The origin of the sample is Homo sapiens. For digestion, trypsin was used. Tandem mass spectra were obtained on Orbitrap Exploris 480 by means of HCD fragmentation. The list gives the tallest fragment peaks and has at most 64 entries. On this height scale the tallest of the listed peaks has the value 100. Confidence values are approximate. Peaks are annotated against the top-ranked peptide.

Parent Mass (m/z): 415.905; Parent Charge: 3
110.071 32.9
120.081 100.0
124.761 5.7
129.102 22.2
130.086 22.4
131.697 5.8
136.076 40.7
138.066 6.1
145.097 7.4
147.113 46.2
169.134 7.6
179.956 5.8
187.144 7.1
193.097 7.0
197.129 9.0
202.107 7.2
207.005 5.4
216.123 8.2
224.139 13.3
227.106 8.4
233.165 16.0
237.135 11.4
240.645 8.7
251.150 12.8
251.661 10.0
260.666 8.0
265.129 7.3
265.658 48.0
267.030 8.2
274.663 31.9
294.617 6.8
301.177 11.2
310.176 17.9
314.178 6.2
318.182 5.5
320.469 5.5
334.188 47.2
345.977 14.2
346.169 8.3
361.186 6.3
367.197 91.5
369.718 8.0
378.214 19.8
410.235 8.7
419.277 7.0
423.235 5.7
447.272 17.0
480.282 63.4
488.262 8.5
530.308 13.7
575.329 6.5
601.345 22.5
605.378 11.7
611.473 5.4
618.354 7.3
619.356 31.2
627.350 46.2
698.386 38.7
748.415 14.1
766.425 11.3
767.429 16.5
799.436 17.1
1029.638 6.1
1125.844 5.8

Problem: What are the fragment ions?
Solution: 110.071 H immonium | 120.081 F immonium | 129.102 y1-H2O | 130.086 y1-NH3 | 136.076 Y immonium | 147.113 y1 | 169.134 a2 | 197.129 b2 | 224.139 b4^2+ | 237.135 internal VH | 240.645 y4^2+ | 251.150 internal HL | 265.658 b5-H2O^2+ | 274.663 b5^2+ | 301.177 b6-H2O^2+ | 310.176 y2 | 314.178 y5^2+ | 318.182 internal FLG | 334.188 b3 | 367.197 y3 | 419.277 a4 | 423.235 internal HLTA | 447.272 b4 | 480.282 y4 | 530.308 b5-H2O | 601.345 b6-H2O | 619.356 b6 | 627.350 y5 | 698.386 y6 | 748.415 b7-H2O | 766.425 b7 | 799.436 y7

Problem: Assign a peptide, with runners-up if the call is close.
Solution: PVHLTAFLGYK (0.99)

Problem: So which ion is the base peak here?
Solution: The m/z 120.081 peak is F immonium, meaning the immonium ion of phenylalanine.

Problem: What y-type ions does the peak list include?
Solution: y1, y2, y3, y4, y5, y6 and y7.

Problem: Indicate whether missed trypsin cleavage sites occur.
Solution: None.

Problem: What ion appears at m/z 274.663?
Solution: The peak at m/z 274.663 is assigned to b5^2+, which represents the first 5 residues (PVHLT), charge 2+.